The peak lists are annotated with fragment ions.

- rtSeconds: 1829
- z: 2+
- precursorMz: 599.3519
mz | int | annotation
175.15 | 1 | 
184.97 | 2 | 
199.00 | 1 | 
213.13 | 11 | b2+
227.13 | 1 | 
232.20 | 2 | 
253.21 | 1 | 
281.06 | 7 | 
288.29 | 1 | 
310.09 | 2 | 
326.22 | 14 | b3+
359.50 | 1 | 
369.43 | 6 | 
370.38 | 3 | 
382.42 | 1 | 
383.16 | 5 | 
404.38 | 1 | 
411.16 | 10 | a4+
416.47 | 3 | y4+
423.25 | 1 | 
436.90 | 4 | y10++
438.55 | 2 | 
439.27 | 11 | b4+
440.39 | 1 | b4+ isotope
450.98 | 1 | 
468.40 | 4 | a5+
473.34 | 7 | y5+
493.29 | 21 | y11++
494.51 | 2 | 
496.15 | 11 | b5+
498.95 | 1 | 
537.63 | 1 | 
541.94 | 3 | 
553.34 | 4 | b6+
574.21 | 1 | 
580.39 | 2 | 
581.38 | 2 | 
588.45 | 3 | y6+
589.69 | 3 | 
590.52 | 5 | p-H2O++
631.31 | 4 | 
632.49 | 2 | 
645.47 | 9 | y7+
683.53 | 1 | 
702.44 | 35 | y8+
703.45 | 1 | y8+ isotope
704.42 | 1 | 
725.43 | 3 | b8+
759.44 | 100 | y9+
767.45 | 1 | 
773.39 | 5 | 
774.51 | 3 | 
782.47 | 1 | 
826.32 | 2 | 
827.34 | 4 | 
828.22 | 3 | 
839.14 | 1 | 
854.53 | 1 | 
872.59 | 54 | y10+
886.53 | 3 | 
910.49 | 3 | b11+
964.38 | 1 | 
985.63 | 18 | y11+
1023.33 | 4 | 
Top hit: VLIIGGGDGGAIR
P(correct): 99%
Competing matches: none
Elemental formula: C52H92N16O16; Calculated monoisotopic mass: 1196.6877 Da; Bond coverage: 9 of 12; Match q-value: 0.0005; Protein: Polyamine aminopropyltransferase (speE, A0ABY6HD74); Protein positions: 79-91; Neutral mass: 1196.689 Da

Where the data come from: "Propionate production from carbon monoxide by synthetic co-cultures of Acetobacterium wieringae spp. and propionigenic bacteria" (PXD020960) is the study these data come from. The study covers Acetobacterium wieringae and Anaerotignum neopropionicum DSM 3847. Digestion enzyme: trypsin. Acquired on LTQ Orbitrap with CID. Expect fragment mass errors of up to 0.5 m/z.